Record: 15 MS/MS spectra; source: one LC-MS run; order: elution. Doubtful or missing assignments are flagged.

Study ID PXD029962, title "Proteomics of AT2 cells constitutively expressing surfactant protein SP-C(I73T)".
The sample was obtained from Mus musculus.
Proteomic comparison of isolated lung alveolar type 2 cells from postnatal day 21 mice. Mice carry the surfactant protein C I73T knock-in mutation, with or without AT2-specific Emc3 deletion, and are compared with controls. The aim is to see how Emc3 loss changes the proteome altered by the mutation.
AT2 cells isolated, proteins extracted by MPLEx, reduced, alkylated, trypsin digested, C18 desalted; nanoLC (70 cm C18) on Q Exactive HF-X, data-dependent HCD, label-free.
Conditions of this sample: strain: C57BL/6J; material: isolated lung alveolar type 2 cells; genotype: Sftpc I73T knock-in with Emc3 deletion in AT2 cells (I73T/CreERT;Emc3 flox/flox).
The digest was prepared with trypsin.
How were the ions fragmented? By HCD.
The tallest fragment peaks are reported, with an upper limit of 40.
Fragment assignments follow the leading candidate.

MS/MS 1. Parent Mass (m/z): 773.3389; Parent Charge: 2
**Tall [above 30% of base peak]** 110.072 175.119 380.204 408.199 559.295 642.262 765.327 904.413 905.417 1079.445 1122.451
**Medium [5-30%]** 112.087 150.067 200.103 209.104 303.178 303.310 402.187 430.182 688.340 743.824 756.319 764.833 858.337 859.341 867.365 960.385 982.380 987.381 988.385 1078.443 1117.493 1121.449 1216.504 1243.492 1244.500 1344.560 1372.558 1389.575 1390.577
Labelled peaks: 175.119 y1 | 303.178 y2 | 559.295 y4 | 688.340 y5 | 904.413 y7 | 200.103 b3 | 408.199 b5 | 642.262 b7 | 858.337 b9 | 987.381 b10 | 1243.492 b12 | 1121.449 y9-NH3 | 380.204 a5 | 209.104 internal-AH | 110.072 immonium H | 112.087 immonium R-NH3 | 905.417 y7 M+1 | 1244.500 b12 M+1
Peptide matches: {"GAAAHPDSEEQQQR + a sodium ion in place of a proton (+21.982 Da) (site open)": "90%"}

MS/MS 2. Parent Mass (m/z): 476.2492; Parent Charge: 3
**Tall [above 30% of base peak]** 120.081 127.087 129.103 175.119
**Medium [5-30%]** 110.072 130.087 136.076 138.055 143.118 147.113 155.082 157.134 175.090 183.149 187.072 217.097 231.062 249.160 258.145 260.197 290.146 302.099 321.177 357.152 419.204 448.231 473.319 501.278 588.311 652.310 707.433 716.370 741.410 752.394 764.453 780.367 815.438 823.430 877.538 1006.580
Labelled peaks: 175.119 y1 | 473.319 y3 | 707.433 y5 | 764.453 y6 | 877.538 y7 | 1006.580 y8 | 175.090 a2 | 110.072 immonium H
Peptide matches: {"AMAM[Oxidation]ELGPHK[Carbamidomethyl]IR": "55%", "AM[Oxidation]AMELGPHK[Carbamidomethyl]IR": "20%"}
Localization is not certain.

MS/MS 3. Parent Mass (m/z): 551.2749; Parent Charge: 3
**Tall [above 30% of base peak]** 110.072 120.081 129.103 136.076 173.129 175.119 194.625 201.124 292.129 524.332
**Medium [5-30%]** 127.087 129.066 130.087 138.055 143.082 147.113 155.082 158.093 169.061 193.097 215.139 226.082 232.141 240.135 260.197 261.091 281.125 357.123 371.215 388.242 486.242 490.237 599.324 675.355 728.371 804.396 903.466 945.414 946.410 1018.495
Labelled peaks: 175.119 y1 | 490.237 y4 | 675.355 y5 | 804.396 y6 | 903.466 y7 | 1018.495 y8 | 201.124 b2 | 158.093 y1-NH3 | 173.129 a2 | 292.129 internal-AGY | 136.076 immonium Y
Peptide matches: {"SLAAAGYDVEK[Carbamidomethyl]NNSR": "75%"}

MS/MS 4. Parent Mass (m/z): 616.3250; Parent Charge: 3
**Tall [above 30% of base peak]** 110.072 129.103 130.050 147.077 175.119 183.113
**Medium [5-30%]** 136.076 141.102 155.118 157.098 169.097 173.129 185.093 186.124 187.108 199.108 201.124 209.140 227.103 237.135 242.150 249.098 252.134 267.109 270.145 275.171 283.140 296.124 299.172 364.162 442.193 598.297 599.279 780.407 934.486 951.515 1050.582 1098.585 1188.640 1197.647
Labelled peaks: 147.077 y1 | 275.171 y2 | 252.134 y5^2 | 780.407 y14^2 | 201.124 b2 | 130.050 y1-NH3 | 183.113 b2-H2O | 270.145 b3-H2O | 173.129 a2 | 364.162 internal-PEH | 110.072 immonium H
Peptide matches: {"LSSPEHVNRPINGNGKQ": "85%"}

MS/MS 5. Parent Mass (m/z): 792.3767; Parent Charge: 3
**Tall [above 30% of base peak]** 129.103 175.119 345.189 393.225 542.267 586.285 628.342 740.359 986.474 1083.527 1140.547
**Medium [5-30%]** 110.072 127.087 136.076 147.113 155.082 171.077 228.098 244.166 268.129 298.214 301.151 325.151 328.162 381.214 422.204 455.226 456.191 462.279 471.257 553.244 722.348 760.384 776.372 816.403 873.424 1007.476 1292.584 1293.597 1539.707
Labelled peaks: 175.119 y1 | 345.189 y3 | 628.342 y6 | 816.403 y8 | 873.424 y9 | 986.474 y10 | 1083.527 y11 | 542.267 y11^2 | 1140.547 y12 | 471.257 b5 | 586.285 b6 | 740.359 b8 | 1007.476 b11 | 328.162 y3-NH3 | 268.129 b3-H2O | 722.348 b8-H2O | 127.087 internal-PG-CO | 155.082 internal-PG | 171.077 internal-P[Oxidation]G | 228.098 internal-P[Oxidation]GG | 301.151 internal-KGD | 325.151 internal-GPP[Oxidation]G | 422.204 internal-PGPP[Oxidation]G | 456.191 internal-P[Oxidation]GPMG | 553.244 internal-PP[Oxidation]GPMG
Peptide matches: {"DGIKGDPGPP[Oxidation]GPMGPP[Oxidation]GGMP[Oxidation]GLP[Oxidation]GR": "65%"}

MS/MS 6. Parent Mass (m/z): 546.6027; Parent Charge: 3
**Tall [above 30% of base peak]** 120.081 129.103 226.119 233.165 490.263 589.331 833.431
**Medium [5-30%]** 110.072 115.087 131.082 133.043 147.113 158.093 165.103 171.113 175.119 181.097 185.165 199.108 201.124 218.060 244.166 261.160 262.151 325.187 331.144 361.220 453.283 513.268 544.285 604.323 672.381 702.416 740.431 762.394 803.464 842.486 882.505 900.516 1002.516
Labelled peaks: 175.119 y1 | 544.285 y5 | 672.381 y6 | 842.486 y8 | 1002.516 y9 | 158.093 y1-NH3 | 131.082 a2 | 331.144 internal-C[Carbamidomethyl]GI | 120.081 immonium F | 133.043 immonium C(cam)
Peptide matches: {"SAFC[Carbamidomethyl]GIC[Carbamidomethyl]GLKPTGNR": "90%"}

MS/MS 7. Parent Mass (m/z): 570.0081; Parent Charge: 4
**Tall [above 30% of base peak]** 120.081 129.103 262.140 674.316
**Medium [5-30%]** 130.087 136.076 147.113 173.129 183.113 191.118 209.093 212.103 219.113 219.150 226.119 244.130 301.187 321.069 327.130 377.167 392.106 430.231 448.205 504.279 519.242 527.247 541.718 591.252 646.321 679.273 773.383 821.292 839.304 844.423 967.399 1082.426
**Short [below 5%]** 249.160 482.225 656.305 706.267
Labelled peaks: 147.113 y1 | 262.140 y2 | 679.273 y5 | 839.304 y6 | 967.399 y7 | 129.103 y1-H2O | 130.087 y1-NH3 | 244.130 y2-H2O | 821.292 y6-H2O | 136.076 immonium Y
Peptide matches: {"EHQNMHAGKLYKC[Carbamidomethyl]QEC[Carbamidomethyl]DK as its M+1 isotope": "90%"}

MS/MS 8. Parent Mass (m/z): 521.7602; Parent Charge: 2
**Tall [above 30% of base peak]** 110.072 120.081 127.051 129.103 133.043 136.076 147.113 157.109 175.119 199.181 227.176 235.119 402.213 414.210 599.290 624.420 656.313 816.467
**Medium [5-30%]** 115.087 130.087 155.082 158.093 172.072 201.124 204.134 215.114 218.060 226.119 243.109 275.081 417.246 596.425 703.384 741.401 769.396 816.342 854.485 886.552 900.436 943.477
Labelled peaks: 175.119 y1 | 414.210 y4 | 599.290 y7 | 656.313 y8 | 816.342 y9 | 227.176 b2 | 157.109 y1-H2O | 158.093 y1-NH3 | 199.181 a2 | 172.072 internal-GGG | 243.109 internal-GGGA | 275.081 internal-C[Carbamidomethyl]GG | 133.043 immonium C(cam)
Peptide matches: {"LLC[Carbamidomethyl]GGGAAAD[Dehydrated]R": "85%"}

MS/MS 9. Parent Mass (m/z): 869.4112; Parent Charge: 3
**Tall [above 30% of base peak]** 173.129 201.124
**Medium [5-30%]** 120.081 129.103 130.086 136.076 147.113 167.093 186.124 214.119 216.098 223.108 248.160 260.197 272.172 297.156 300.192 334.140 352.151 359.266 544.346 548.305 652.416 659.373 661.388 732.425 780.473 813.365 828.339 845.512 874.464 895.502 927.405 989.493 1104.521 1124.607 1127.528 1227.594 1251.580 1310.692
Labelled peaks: 147.113 y1 | 260.197 y2 | 359.266 y3 | 544.346 y5 | 659.373 y6 | 874.464 y8 | 989.493 y9 | 1104.521 y10 | 1251.580 y11 | 201.124 b2 | 300.192 b3 | 1127.528 b10 | 129.103 y1-H2O | 130.086 y1-NH3 | 173.129 a2 | 186.124 internal-VN-CO | 214.119 internal-VN | 216.098 internal-SQ | 120.081 immonium F
Peptide matches: {"SIVNNGH[Carbamidomethyl]SFNVEFDDSQDNAVLK": "65%"}

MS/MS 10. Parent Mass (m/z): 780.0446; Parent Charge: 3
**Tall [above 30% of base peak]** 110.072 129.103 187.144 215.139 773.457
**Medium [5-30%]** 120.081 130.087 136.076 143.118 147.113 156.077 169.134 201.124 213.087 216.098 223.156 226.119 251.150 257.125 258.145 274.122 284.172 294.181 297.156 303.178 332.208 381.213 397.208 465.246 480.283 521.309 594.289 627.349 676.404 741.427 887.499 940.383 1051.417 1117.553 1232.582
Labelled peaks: 147.113 y1 | 940.383 y7 | 1051.417 y8 | 251.150 b2 | 465.246 b4 | 594.289 b5 | 129.103 y1-H2O | 130.087 y1-NH3 | 258.145 y2-H2O | 332.208 b3-H2O | 223.156 a2 | 110.072 immonium H | 120.081 immonium F
Peptide matches: {"HLVDEPQNLIKQ[Ammonia-loss]NC[Carbamidomethyl]DQFEK": "20%", "HLVDEPQN[Ammonia-loss]LIKQNC[Carbamidomethyl]DQFEK": "10%", "HLVDEPQ[Ammonia-loss]NLIKQNC[Carbamidomethyl]DQFEK": "5%"}
Localization is not certain.

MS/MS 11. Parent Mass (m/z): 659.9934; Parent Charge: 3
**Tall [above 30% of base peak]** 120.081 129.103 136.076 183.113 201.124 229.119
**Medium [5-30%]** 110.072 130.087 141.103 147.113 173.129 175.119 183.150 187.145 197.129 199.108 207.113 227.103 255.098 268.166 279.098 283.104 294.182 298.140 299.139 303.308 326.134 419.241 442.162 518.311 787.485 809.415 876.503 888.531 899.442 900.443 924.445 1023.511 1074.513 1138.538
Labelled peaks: 147.113 y1 | 809.415 y6 | 924.445 y7 | 1023.511 y8 | 1138.538 y9 | 229.119 b2 | 129.103 y1-H2O | 130.087 y1-NH3 | 201.124 a2 | 442.162 internal-YYD | 136.076 immonium Y
Peptide matches: {"DLLTAYYDVDYEK[Carbamidomethyl]NAK": "35%"}

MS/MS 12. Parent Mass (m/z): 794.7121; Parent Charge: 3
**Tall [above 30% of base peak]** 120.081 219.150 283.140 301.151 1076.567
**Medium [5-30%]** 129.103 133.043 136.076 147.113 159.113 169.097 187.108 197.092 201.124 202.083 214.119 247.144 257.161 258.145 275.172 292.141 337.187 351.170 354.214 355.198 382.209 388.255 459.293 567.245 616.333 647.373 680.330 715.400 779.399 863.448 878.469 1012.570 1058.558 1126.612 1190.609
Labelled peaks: none
Peptide matches: no confident match

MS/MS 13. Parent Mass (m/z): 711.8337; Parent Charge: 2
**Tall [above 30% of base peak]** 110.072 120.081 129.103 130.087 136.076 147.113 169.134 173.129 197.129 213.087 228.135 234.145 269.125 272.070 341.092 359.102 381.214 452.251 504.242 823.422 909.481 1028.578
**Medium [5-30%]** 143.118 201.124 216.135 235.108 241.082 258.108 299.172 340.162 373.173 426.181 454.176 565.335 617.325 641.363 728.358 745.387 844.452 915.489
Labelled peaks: 147.113 y1 | 234.145 y2 | 381.214 y3 | 452.251 y4 | 565.335 y5 | 823.422 y7 | 272.070 b2 | 359.102 b3 | 129.103 y1-H2O | 130.087 y1-NH3 | 216.135 y2-H2O | 341.092 b3-H2O | 454.176 b4-H2O | 173.129 internal-SL-CO | 201.124 internal-SL | 235.108 internal-FS | 258.108 internal-QE | 120.081 immonium F
Peptide matches: {"C[Carbamidomethyl]Q[Ammonia-loss]SLQEELAFSK": "75%"}

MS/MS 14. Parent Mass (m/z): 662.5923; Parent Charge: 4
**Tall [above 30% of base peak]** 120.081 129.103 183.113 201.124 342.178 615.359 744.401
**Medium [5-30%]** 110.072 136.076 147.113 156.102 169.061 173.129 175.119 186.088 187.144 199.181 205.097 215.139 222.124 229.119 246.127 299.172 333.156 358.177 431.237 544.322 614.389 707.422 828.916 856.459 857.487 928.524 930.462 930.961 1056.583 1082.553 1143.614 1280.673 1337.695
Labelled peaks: 175.119 y1 | 431.237 y3 | 544.322 y4 | 615.359 y5 | 744.401 y6 | 857.487 y7 | 928.524 y8 | 1056.583 y9 | 1143.614 y10 | 1280.673 y11 | 1337.695 y12 | 930.462 y17^2 | 229.119 b2 | 828.916 y15-NH3^2 | 358.177 b3-H2O | 201.124 a2 | 186.088 internal-GQ | 205.097 internal-FG | 299.172 internal-GQL | 333.156 internal-FGQ | 110.072 immonium H | 120.081 immonium F | 930.961 y17^2 M+1
Peptide matches: {"EVFGQLLADQAHGHSQALEALQQR as its M+1 isotope": "60%", "EVFGQLLAN[Deamidated]QAHGHSQALEALQQR as its M+1 isotope": "25%", "EVFGQLLANQ[Deamidated]AHGHSQALEALQQR as its M+1 isotope": "5%"}

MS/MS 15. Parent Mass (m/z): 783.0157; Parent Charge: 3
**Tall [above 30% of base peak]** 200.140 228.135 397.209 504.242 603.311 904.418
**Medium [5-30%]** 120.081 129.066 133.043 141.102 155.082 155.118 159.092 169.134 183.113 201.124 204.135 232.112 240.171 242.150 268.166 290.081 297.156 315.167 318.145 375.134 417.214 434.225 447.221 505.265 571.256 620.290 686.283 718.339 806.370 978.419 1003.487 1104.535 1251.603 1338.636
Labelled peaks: 204.135 y1 | 434.225 y3 | 505.265 y4 | 620.290 y5 | 806.370 y6 | 978.419 y8 | 290.081 b2 | 686.283 b6 | 315.167 y2-H2O | 133.043 immonium C(cam) | 159.092 immonium W
Peptide matches: {"EC[Carbamidomethyl]PGIEPVC[Carbamidomethyl]VDLGDWDATEK[Carbamidomethyl]": "35%"}